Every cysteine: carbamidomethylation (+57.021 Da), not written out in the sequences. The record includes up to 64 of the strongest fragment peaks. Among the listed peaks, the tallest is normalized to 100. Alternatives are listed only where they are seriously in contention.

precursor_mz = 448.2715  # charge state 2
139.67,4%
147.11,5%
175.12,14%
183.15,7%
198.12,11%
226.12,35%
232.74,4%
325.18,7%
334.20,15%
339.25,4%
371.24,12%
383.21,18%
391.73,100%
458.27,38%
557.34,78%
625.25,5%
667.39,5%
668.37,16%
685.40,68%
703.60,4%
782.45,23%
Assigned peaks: 175.12 [y1], 371.24 [y3], 458.27 [y4], 557.34 [y5], 685.40 [y6], 782.45 [y7], 391.73 [y7++], 667.39 [y6-H2O], 668.37 [y6-NH3], 334.20 [y6-H2O++], 383.21 [y7-NH3++], 183.15 [a2], 198.12 [PQ-CO internal], 226.12 [PQ internal], 325.18 [PQV internal]
Suggested sequence: IPQVSPVR, near certain, 99%
PTMs: none
Molecular formula: C40H70N12O11
Bond coverage: 6 of 7
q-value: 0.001
From protein: Carboxypeptidase N catalytic chain (CPN1, P15169)
Protein positions: 419-426
Species: Homo sapiens
Termini: one end was not made by the enzyme
Order not shown by the fragments: P6-V7

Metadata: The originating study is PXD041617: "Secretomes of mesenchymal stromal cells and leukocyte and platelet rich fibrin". Origin (species): Homo sapiens. Recorded for this sample: material: L-PRF conditioned medium; extract: conditioned medium, 3 kDa ultrafiltration. Protease: trypsin. Spectra were acquired by HCD fragmentation; the instrument was LTQ Orbitrap Elite.